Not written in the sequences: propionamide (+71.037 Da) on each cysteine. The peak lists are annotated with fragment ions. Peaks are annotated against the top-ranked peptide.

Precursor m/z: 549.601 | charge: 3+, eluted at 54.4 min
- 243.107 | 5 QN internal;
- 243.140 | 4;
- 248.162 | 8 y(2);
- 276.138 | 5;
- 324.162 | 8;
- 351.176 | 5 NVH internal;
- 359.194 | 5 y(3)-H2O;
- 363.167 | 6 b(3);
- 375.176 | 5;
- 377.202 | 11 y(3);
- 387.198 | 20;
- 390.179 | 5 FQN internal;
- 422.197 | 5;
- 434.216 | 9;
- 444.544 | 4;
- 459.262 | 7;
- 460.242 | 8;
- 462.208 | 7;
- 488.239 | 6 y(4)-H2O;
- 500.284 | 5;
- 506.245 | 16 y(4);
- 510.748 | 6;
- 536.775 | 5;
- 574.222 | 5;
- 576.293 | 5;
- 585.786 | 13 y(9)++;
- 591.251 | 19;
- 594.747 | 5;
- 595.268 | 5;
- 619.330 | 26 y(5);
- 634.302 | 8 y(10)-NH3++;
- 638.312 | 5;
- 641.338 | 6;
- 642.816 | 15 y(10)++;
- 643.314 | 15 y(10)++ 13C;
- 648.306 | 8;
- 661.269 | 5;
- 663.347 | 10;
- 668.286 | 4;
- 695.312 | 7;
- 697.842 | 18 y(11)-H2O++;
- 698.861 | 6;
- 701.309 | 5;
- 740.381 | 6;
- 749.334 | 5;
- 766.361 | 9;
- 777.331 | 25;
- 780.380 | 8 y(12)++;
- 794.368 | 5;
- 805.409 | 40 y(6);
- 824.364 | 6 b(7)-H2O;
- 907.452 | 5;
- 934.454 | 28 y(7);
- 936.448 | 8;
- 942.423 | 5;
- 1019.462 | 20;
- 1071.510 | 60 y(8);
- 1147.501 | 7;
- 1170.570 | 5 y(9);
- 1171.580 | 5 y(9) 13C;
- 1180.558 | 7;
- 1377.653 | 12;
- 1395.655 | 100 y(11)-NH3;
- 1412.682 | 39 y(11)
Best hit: SFQNVHEWLEETK
Estimated probability: 99%
Modified residues: none | Formula: C74H107N19O24 | Monoisotopic mass: 1645.7736 Da | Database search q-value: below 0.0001 | Protein: Ras-related protein Rab-39B (RAB39B, Q96DA2) | Position in protein: 96-108 | Taxon: Homo sapiens | Neutral mass: 1645.781 Da | Order not shown by the fragments: T12-K13

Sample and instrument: The analysed material came from Homo sapiens. Conditions of this sample: material: cerebral cortex; clinical group: Alzheimer disease; extract: sarkosyl-insoluble fraction. The sample was digested using trypsin. Instrument | timsTOF Pro.